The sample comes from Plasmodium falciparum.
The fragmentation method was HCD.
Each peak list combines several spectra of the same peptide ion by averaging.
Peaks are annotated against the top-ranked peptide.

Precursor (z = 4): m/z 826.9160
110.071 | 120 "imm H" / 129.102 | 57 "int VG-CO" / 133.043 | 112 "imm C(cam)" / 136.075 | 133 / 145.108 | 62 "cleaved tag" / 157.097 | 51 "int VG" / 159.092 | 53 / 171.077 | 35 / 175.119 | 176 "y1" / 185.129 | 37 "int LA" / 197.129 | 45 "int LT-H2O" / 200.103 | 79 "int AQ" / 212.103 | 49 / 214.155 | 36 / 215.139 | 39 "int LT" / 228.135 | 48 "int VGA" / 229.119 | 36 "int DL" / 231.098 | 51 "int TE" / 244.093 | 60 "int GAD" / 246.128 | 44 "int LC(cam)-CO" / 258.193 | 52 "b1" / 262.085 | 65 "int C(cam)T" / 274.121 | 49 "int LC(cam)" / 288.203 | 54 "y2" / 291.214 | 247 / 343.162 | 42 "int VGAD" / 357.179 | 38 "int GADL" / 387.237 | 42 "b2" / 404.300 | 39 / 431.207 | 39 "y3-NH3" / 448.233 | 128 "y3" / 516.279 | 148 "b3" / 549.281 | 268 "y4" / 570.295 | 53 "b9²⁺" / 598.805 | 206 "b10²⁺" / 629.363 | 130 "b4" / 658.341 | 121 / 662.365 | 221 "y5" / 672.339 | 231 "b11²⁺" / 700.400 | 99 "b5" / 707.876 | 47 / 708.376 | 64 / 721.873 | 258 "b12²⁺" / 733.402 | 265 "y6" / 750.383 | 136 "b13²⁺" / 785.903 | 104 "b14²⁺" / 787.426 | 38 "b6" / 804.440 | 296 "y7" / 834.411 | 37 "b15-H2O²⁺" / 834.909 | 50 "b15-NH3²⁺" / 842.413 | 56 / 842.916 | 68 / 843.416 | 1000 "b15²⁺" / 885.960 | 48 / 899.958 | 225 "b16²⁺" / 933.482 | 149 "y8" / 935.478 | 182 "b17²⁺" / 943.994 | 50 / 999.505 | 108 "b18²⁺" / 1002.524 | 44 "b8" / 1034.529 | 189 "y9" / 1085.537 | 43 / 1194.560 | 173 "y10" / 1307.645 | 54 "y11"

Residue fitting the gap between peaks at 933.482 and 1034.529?
It works out to 101.047, which fits threonine (T) (residue mass 101.048).

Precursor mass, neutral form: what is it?
3303.635 Da, where the mass equals 4 times (m/z − 1.00728).

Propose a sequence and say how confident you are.
(itraq4)-LEELASNTHGFVGADLAQLC(cam)TEAALTC(cam)IR
Conf.: 99%

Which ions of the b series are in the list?
b1, b2, b3, b4, b5, b6, b8, b9, b10, b11, b12, b13, b14, b15, b16, b17 and b18.

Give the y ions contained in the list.
y1, y2, y3, y4, y5, y6, y7, y8, y9, y10 and y11.

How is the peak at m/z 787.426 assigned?
That's b6 at m/z 787.426, in other words the first 6 residues (LEELAS), charge 1+.